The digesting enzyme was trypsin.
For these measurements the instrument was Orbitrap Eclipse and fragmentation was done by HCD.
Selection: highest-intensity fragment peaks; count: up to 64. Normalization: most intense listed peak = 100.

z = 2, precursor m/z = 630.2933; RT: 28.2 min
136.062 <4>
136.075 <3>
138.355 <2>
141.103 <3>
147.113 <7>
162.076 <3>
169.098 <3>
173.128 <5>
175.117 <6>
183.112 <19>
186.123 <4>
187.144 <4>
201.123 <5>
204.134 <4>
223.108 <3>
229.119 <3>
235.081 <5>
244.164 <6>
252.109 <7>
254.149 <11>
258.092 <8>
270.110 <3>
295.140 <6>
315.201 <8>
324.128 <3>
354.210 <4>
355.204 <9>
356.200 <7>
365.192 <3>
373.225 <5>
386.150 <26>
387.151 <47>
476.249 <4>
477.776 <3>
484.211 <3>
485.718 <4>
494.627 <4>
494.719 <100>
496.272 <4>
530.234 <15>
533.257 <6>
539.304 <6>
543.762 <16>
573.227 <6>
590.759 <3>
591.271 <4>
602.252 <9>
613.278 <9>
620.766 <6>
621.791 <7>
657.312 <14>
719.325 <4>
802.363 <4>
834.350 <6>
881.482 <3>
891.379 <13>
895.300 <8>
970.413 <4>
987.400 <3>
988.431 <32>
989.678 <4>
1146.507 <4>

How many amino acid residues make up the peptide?
Residue count: 14.

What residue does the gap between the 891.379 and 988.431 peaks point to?
The spacing comes out at 97.052. That corresponds to proline (P), residue mass 97.053.

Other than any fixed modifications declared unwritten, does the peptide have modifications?
No, none to report.

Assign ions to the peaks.
147.113,y(1)
204.134,y(2)
476.249,y(6)
591.271,y(7)
719.325,y(8)
834.350,y(9)
891.379,y(10)
988.431,y(11)
494.719,y(11)^2
530.234,y(12)^2
1146.507,y(13)
201.123,b(2)
186.123,y(2)-H2O
970.413,y(11)-H2O
485.718,y(11)-H2O^2
183.112,b(2)-H2O
254.149,b(3)-H2O
173.128,a(2)
244.164,a(3)
621.791,parent-NH3^2
141.103,int. AP-CO
169.098,int. AP
270.110,int. PGD

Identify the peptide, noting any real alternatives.
ISAPGDQDSGGAGK
Estimated confidence: very high, 99%
Close rivals: none

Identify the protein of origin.
Transmembrane protein with metallophosphoesterase domain (Tmppe, G3H2P2), residues 307 to 320.

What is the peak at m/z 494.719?
The signal at m/z 494.719 corresponds to y(11)^2, namely the last 11 residues (PGDQDSGGAGK), charge 2+.